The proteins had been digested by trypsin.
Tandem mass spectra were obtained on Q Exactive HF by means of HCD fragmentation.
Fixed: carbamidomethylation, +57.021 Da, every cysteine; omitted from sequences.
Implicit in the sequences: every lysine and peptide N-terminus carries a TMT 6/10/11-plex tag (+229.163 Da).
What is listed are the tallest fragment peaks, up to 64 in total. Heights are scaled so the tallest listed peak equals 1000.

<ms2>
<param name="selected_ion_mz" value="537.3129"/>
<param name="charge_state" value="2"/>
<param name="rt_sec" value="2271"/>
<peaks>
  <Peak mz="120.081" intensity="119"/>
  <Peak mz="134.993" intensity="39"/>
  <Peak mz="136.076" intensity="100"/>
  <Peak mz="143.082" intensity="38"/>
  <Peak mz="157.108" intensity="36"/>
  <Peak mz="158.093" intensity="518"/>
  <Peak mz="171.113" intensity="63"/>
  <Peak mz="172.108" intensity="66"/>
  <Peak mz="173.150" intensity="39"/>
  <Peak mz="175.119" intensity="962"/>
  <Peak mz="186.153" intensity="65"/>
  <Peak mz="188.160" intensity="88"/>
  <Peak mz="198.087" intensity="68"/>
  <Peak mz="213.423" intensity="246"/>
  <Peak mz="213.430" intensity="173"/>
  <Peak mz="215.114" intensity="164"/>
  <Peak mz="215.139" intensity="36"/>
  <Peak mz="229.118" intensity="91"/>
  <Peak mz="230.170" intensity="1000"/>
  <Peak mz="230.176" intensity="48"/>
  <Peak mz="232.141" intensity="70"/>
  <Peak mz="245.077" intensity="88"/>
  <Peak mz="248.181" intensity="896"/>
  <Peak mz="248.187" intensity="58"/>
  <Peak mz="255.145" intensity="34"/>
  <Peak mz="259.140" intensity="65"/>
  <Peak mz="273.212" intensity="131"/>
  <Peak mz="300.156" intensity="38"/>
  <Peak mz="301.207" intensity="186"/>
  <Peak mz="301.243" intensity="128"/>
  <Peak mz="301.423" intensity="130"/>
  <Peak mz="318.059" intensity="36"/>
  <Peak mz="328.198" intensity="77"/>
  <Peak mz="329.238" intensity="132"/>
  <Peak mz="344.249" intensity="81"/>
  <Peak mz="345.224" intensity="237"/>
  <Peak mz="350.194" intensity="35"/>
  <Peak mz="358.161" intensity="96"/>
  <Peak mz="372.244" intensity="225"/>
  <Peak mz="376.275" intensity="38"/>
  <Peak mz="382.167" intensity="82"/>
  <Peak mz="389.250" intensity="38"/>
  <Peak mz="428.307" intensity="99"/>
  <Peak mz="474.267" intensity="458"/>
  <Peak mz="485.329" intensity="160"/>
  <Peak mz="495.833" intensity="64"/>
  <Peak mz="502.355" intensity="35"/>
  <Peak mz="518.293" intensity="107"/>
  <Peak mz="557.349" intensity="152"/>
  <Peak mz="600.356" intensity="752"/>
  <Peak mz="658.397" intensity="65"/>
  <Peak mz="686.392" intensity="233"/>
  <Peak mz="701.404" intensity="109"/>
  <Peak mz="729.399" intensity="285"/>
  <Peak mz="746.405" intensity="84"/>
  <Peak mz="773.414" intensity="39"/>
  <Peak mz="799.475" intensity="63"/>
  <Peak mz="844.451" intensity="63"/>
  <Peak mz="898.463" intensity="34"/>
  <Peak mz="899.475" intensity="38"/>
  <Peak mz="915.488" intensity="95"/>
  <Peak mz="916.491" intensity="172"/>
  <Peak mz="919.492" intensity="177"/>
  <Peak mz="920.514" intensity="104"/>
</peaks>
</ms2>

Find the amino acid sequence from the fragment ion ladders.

Precursor neutral mass is 1072.611 Da (m/z 537.3129, charge state 2+).

Start at 19.018 (water plus a proton) and follow the y series from the C-terminus:
y1 175.119: +156.101 = R
y2 232.141: +57.022 = G
y3 345.224: +113.083 = L/I
y4 474.267: +129.043 = E
y? 773.414: +299.147 = a gap (could be L/I + W, in either order)
Mass difference, last y ion to MH+: 300.20 = A with the terminal +229.16

The b-ion series, read from the N-terminus, with a start of 1.007 (one proton):
b1 301.207: +300.200 = A with the terminal +229.16
b2 372.244: +71.037 = A
b3 485.329: +113.085 = L/I
b4 600.356: +115.027 = D
b5 729.399: +129.043 = E
Mass difference, last b ion to MH+ minus H2O: 326.21 = a stretch of undetermined residues

For the matched peptide, AALDELGR, the calculated mass is 1072.608 Da. The steps do not tell L from I, so the letters chosen there are not shown by the ladders.

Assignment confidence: 99%
Peaks accounted for: 157.108 y1-18, 158.093 y1-17, 171.113 internal LG, 175.119 y1, 215.114 y2-17, 229.118 internal LD, 230.170 whole tag, 232.141 y2, 245.077 internal DE, 273.212 a1, 300.156 internal ALD, 301.207 b1, 328.198 y3-17, 344.249 a2, 345.224 y3, 358.161 internal LDE, 372.244 b2, 474.267 y4, 485.329 b3, 600.356 b4, 701.404 a5, 729.399 b5, 773.414 y7